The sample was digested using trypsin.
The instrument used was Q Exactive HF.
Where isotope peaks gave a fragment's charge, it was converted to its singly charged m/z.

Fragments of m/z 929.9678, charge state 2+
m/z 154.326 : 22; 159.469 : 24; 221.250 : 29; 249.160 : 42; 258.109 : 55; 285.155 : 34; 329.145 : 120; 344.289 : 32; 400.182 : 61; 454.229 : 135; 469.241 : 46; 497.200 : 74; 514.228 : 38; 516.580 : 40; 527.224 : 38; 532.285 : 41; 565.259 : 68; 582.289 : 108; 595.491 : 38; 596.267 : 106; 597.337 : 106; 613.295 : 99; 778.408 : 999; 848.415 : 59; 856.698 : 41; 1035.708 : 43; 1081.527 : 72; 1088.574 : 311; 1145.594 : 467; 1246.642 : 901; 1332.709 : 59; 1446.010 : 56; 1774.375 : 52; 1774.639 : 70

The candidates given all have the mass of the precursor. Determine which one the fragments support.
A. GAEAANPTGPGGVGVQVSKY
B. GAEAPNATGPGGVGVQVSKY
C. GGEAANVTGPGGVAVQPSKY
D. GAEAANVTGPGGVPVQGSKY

Candidate D: GAEAANVTGPGGVPVQGSKY.

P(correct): 0.99
Explained peaks: [(258.109, "b3"), (285.155, "int(ANV)"), (329.145, "b4"), (400.182, "b5"), (454.229, "y4"), (469.241, "int(PVQGS)"), (497.200, "b6-NH3"), (514.228, "b6"), (565.259, "y5-NH3"), (582.289, "y5"), (596.267, "b7-NH3"), (597.337, "int(PVQGSK)"), (613.295, "b7"), (778.408, "y7"), (1081.527, "b13"), (1088.574, "y11"), (1145.594, "y12"), (1246.642, "y13")]